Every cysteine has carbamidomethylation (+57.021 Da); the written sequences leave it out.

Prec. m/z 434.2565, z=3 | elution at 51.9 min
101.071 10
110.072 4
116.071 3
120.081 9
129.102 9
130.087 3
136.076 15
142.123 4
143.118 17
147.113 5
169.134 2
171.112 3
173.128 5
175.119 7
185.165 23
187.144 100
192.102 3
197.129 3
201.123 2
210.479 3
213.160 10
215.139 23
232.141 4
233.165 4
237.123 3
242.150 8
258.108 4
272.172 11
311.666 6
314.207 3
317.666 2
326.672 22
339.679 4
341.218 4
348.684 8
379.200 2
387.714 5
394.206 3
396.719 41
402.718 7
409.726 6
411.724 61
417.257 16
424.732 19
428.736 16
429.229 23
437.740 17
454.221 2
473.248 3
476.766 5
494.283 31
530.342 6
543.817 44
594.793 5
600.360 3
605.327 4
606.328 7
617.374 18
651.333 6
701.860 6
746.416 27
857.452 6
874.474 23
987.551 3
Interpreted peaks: 175.12: y1 +R, 232.14: y2 +G, 417.26: y4 +GK, 530.34: y5 +I, 617.37: y6 +S, 746.42: y7 +E, 874.47: y8 +Q, 437.74: y8 2+, 987.55: y9 +L, 494.28: y9 2+, 543.82: y10 2+ +V, 600.36: y11 2+ +I, 215.14: b2 +TI, 314.21: b3 +V, 857.45: y8-NH3, 428.74: y8-H2O 2+, 429.23: y8-NH3 2+, 197.13: b2-H2O, 187.14: a2, 143.12: int. IG-CO, 171.11: int. IG, 173.13: int. SI-CO, 185.17: int. IV-CO, 201.12: int. SI, 213.16: int. IV, 242.15: int. LQ, 258.11: int. QE, 341.22: int. VLQ, 101.07: Q immonium
Candidate sequences:
1. TIVLQESIGKGR | 99%
Modified residues: none; Molecular formula: C56H101N17O18; Theoretical neutral mass: 1299.7510 Da; Precursor mass error: -2.6 ppm; Cleavages seen: 10 of 11; Source protein: TGF-beta receptor type-1 (TGFBR1, P36897); Protein positions: 204-215; Neutral mass: 1299.748 Da

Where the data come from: This sample is of Homo sapiens origin. Conditions of this sample: material: cultured breast cancer cells. Protein cleavage by trypsin. The technique used to fragment the peptides was HCD.